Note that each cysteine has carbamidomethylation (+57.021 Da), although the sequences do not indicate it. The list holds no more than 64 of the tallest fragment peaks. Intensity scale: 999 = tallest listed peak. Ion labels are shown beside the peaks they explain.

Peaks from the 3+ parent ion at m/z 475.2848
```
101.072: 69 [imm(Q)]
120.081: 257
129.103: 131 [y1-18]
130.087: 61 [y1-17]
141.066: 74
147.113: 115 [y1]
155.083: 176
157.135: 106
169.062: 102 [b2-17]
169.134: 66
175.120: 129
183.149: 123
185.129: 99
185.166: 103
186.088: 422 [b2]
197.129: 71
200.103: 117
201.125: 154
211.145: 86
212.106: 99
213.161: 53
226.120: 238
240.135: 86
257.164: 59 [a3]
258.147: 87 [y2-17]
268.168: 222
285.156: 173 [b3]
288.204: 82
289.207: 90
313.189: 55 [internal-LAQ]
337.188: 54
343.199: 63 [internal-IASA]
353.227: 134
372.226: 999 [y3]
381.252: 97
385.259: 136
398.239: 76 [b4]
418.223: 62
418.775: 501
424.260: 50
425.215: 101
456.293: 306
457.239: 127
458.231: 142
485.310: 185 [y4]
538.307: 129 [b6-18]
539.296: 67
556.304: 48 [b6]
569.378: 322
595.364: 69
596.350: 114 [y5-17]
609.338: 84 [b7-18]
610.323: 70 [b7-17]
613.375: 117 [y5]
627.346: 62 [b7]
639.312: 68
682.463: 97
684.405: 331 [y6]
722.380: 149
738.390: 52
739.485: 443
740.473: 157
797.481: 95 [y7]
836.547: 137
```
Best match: ANVIASALAQIPQK [99%]
Elemental formula: C63H110N18O19 | Precursor mass error: +9.2 ppm | Backbone bonds with an ion: 10 of 13 | Protein match: UDP-glucuronosyltransferase 2B7 (UGT2B7, P16662) | Residues: 321-334 | Protein's organism: Homo sapiens | Order not fixed by the main ion series: A1-N2, A5-S6, P12-Q13

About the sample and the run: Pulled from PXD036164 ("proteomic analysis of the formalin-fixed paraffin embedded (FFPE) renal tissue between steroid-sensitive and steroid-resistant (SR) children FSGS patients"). Biological source: Homo sapiens. Sample conditions: material: kidney biopsy, formalin-fixed paraffin-embedded; clinical group: focal segmental glomerulosclerosis (children). Digestion enzyme: trypsin. The instrument in this experiment was Q Exactive HF; ions were fragmented by HCD.